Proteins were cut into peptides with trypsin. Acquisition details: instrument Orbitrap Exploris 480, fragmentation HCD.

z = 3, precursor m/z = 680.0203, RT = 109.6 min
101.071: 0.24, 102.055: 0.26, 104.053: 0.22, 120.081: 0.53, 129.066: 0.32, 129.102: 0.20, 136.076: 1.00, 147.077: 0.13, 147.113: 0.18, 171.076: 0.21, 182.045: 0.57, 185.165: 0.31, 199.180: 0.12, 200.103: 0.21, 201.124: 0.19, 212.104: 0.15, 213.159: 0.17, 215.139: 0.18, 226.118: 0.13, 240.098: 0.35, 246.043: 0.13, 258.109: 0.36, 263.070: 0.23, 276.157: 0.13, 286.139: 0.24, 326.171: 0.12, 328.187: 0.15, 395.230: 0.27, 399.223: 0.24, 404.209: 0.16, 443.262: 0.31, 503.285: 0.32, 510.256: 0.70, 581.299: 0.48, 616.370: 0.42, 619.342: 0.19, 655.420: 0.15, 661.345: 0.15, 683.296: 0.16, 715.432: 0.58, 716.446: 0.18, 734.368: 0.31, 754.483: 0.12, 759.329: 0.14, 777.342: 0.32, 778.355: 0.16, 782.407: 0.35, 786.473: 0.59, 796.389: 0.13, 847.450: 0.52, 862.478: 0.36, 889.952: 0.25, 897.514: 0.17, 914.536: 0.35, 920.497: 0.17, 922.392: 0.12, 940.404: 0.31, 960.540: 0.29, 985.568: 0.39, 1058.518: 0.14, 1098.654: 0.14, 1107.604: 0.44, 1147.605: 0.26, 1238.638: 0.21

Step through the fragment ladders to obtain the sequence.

A neutral mass of 2037.039 Da follows from the precursor at m/z 680.0203 with charge 3+.

Stepping through the y ions from the C-terminus, beginning from water plus a proton (19.018):
y1 147.113: +128.095 = K
y2 276.157: +129.044 = E
y3 404.209: +128.052 = Q
y4 503.285: +99.076 = V
y5 616.370: +113.085 = L/I
y6 715.432: +99.062 = V
y7 786.473: +71.041 = A
y8 914.536: +128.063 = Q
y9 985.568: +71.032 = A
y10 1098.654: +113.086 = L/I
Last y -> MH+ (whole peptide): 939.39 = residues not identified by this step

In the b series, reading runs from the N-terminus and begins at a proton (1.007):
b2 258.109: +257.102 = a mass that would fit A + W, or C(+57.02) + P, or E + Q
b ion 777.342: +519.233 = residues not identified by this step
b ion 940.404: +163.062 = Y

Sequence with mass gaps: <gap 257.102><gap 519.233>YLAQAVLVQEK. I and L are not distinguished.

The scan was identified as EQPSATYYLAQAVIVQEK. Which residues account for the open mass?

257.102 Da is EQ, whose residues add up to 257.101.
519.233 Da is PSATY, whose residues add up to 519.233.
Whole peptide: calculated 2037.042 Da, measured 2037.039.

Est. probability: 0.99
Assignments: 136.076 immonium Y; 786.473 y7; 715.432 y6; 616.370 y5; 985.568 y9; 258.109 b2; 240.098 b2-H2O; 914.536 y8; 503.285 y4; 777.342 b7; 940.404 b8; 102.055 a1; 101.071 immonium Q; 129.102 y1-H2O; 147.113 y1; 897.514 y8-NH3; 404.209 y3; 1098.654 y10; 759.329 b7-H2O; 276.157 y2; 922.392 b8-H2O
Probable second peptide in the scan: DM[Oxidation]GGTPDLMFIIDTNKEK (3+), giving 263.070 b2; 619.342 y5; 734.368 y6; 847.450 y7; 960.540 y8; 1107.604 y9; 1238.638 y10